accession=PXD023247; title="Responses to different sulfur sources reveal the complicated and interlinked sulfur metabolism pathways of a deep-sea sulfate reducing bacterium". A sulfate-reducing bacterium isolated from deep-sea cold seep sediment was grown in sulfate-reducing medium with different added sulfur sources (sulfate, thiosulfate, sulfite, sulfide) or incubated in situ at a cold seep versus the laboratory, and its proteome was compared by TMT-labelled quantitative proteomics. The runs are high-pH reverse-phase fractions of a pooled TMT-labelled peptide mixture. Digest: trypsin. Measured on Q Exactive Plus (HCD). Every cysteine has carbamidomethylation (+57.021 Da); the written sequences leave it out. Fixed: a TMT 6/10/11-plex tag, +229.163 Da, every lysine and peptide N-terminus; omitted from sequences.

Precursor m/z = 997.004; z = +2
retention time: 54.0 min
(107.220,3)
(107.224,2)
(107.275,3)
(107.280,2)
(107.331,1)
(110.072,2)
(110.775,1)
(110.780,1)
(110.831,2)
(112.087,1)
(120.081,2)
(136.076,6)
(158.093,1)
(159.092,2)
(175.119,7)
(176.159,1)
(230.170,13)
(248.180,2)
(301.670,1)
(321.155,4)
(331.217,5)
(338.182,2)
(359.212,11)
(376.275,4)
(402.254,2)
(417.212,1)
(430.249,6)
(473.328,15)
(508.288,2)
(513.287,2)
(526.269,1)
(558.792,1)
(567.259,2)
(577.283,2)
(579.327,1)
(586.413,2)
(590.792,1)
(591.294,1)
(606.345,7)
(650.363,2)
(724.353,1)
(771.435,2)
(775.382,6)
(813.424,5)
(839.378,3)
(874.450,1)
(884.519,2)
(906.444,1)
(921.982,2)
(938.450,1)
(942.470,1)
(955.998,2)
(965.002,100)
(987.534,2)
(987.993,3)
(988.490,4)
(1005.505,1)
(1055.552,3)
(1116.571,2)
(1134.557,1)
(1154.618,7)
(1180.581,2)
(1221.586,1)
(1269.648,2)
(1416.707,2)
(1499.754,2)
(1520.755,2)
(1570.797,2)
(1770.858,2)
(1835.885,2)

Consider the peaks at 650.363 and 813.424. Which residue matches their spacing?
The separation is 163.061, consistent with tyrosine (Y) at residue mass 163.063.

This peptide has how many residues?
It contains 15 residues.

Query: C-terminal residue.
Arginine (R)

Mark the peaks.
175.119: y1; 338.182: y2; 508.288: y4; 579.327: y5; 650.363: y6; 813.424: y7; 942.470: y8; 1055.552: y9; 1154.618: y10; 1269.648: y11; 1416.707: y12; 359.212: b1; 430.249: b2; 577.283: b3; 724.353: b4; 839.378: b5; 938.450: b6; 1180.581: b8; 158.093: y1-17; 321.155: y2-17; 1499.754: y13-64; 1570.797: y14-64; 513.287: b3-64; 775.382: b5-64; 874.450: b6-64; 987.534: b7-64; 1116.571: b8-64; 331.217: a1; 402.254: a2; 965.002: parent-64^2+; 987.993: parent-18^2+; 988.490: parent-17^2+; 112.087: immonium R-17; 120.081: immonium F; 136.076: immonium Y; 230.170: cleaved tag

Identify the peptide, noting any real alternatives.
* EAM[+15.9949]FDVLEYAAGIYR | 0.99

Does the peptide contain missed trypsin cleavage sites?
No.

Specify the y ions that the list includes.
y1, y2, y4, y5, y6, y7, y8, y9, y10, y11 and y12.

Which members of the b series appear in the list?
b1, b2, b3, b4, b5, b6 and b8.

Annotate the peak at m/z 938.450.
The peak at m/z 938.450 is the ion b6, which here means the first 6 residues (EAMFDV), charge 1+.